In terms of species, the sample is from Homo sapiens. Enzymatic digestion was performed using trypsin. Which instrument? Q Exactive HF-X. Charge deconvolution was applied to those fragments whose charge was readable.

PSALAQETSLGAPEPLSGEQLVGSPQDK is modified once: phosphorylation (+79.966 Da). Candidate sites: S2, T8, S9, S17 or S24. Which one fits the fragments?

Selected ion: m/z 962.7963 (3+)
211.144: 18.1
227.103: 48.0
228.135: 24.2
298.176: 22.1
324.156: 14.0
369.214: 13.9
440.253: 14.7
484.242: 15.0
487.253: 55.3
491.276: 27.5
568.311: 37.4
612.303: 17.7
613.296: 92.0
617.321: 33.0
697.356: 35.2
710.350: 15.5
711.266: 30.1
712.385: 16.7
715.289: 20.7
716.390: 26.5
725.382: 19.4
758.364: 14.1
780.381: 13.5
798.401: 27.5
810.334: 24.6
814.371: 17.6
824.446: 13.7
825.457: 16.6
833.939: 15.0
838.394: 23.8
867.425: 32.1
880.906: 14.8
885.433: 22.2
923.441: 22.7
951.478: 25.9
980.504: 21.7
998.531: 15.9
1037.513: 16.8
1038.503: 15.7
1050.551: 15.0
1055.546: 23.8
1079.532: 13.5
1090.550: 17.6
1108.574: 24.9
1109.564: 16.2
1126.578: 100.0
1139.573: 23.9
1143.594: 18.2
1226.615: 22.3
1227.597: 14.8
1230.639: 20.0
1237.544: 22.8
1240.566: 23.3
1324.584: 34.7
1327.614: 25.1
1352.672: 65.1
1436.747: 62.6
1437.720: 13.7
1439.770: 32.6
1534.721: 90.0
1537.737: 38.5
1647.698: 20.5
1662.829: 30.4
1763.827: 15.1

It is on S24, making the peptide PSALAQETSLGAPEPLSGEQLVGS[Phospho]PQDK. For y6+ at 711.266, y7+ at 810.334 and y11+ at 1237.544, S24 gives a match and placement on S17 gives none. The assignment to S24 agrees with b12+ at 1126.578, b14+ at 1352.672 and y14+ at 1534.721, while the assignment to S9 does not. ion(s): b12+ at 1126.578, b14+ at 1352.672 and y14+ at 1534.721 | fits: S24 | does not fit: T8.

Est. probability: 0.99
Assigned peaks: int(PL) 211.144 | int(PE) 227.103 | a3+ 228.135 | int(PLS) 298.176 | int(PEP) 324.156 | b4+ 369.214 | b5+ 440.253 | int(PLSGE) 484.242 | y4+ 487.253 | b6+ 568.311 | int(PLSGEQ) 612.303 | y6-H3PO4+ 613.296 | b7+ 697.356 | y6+ 711.266 | b8-H2O+ 780.381 | b8+ 798.401 | y7+ 810.334 | y8-H3PO4+ 825.457 | b9-H2O+ 867.425 | y16++ 880.906 | b9+ 885.433 | b10-H2O+ 980.504 | b10+ 998.531 | b11-NH3+ 1038.503 | b11+ 1055.546 | b12-H2O+ 1108.574 | b12-NH3+ 1109.564 | b12+ 1126.578 | y11-H3PO4+ 1139.573 | y12-H3PO4+ 1226.615 | y11+ 1237.544 | y12+ 1324.584 | b14+ 1352.672 | y14-H3PO4+ 1436.747 | y14+ 1534.721 | y16-H3PO4+ 1662.829